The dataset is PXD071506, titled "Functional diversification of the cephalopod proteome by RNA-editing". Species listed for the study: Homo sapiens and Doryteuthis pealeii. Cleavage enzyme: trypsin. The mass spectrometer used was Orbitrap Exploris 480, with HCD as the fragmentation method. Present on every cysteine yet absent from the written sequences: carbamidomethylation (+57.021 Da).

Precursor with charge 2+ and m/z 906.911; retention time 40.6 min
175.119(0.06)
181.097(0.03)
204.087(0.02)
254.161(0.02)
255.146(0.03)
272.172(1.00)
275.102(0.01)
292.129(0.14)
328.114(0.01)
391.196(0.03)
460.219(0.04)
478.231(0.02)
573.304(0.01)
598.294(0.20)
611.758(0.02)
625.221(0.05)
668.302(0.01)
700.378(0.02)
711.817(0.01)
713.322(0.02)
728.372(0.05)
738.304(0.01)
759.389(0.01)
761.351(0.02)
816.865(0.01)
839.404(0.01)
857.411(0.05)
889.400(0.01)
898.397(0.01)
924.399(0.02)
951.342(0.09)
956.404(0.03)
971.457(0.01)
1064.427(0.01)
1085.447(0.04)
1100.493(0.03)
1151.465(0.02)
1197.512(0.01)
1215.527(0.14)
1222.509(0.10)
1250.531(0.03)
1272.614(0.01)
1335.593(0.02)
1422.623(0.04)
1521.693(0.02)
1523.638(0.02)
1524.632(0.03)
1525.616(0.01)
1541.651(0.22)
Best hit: YQVSIHENEDPNDPR
How sure: confident
Modified residues: none | Bonds covered: 11 of 14 | Neutral mass: 1811.807 Da | Order not fixed by the main ion series: Y1-Q2, P11-D13
Peak identities: 175.119: y1 +R | 272.172: y2 +P | 598.294: y5 +PND | 713.322: y6 +D | 956.404: y8 +NE | 1085.447: y9 +E | 1222.509: y10 +H | 611.758: y10^2 | 1335.593: y11 +I | 668.302: y11^2 | 1422.623: y12 +S | 711.817: y12^2 | 1521.693: y13 +V | 761.351: y13^2 | 292.129: b2 +YQ | 391.196: b3 +V | 478.231: b4 +S | 728.372: b6 +IH | 857.411: b7 +E | 971.457: b8 +N | 1100.493: b9 +E | 1215.527: b10 +D | 1541.651: b13 +PND | 254.161: y2-H2O | 255.146: y2-NH3 | 816.865: y14-NH3^2 | 275.102: b2-NH3 | 460.219: b4-H2O | 573.304: b5-H2O | 839.404: b7-H2O | 1197.512: b10-H2O | 1523.638: b13-H2O | 1524.632: b13-NH3 | 700.378: a6 | 898.397: precursor-NH3^2